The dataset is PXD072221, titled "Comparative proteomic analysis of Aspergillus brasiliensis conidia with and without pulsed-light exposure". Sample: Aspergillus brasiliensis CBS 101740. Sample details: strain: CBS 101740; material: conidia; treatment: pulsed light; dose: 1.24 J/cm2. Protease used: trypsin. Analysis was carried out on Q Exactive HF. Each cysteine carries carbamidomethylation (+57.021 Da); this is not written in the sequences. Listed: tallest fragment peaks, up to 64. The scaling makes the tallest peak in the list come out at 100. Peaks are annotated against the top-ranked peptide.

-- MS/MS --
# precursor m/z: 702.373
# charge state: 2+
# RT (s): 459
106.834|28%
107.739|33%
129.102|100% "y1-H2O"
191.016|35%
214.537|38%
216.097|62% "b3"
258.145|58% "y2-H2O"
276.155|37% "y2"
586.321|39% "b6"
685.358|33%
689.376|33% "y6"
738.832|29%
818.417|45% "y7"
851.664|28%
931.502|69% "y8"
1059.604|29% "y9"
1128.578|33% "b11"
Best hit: SGAEKLEGKVEEK
Assignment confidence: 99%
Not ruled out: none close
Modified residues: none; Formula: C59H102N16O23; Protein match: Calcofluor white hypersensitive protein (ASPBRDRAFT_43371, A0A1L9UJY3); Position in protein: 99-111; Organism: Aspergillus brasiliensis; Neutral mass: 1402.731 Da